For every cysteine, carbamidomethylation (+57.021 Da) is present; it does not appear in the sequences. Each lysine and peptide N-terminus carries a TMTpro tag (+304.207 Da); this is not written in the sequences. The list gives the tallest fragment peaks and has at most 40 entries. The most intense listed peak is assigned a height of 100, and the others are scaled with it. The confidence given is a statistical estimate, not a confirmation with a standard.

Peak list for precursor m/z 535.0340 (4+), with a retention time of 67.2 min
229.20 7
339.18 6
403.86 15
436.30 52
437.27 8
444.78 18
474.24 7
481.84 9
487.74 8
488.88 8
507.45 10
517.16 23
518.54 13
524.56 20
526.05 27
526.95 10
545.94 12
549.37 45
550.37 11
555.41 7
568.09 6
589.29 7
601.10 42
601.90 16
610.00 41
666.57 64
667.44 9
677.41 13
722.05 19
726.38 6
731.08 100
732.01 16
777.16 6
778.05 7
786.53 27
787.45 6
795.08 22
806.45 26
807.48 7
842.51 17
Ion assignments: y4 474.24, y5 +D 589.29, y6 +H 726.38, y9²⁺ +NHI 545.94, y10²⁺ +Q 610.00, y11²⁺ +L 666.57, y11³⁺ 444.78, y12²⁺ +E 731.08, y12³⁺ 487.74, y13²⁺ +Q 795.08, y14³⁺ +I 568.09, b1 +M 436.30, b2 +I 549.37, b3 +Q 677.41, b4 +E 806.45, b10³⁺ 517.16, b11³⁺ +D 555.41, y12-H2O²⁺ 722.05, y14-H2O²⁺ 842.51, b1 isotope 437.27, b2 isotope 550.37, b4 isotope 807.48
Potential peptides:
1. MIQELQNHIHDEGLR [very strong, 99%]
Chemical formula: C85[13C]7H150N26[15N]2O28S | Calculated mass: 2136.1071 Da | Backbone bonds with an ion: 9 of 14 | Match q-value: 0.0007 | Protein match: Cullin-2 (CUL2, Q13617) | Position in protein: 311-325 | Residues the ladder does not order: N7-I9, E12-R15

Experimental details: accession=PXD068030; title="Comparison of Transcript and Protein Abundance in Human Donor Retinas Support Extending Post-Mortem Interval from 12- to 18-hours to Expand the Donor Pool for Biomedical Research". The sample was sourced from Homo sapiens. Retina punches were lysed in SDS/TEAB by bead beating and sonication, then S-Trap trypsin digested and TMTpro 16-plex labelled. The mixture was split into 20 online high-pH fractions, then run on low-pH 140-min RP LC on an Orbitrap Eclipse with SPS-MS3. Recorded for this sample: material: retina (macular punch inferior to fovea); mixed in multiplex: post-mortem interval 12 h and 18 h, 7 donors; fraction: high pH fraction 23% acetonitrile. Digestion of the proteins employed trypsin. Measured on Orbitrap Eclipse (CID). Fragments were measured at unit resolution, so match them within 0.5 m/z.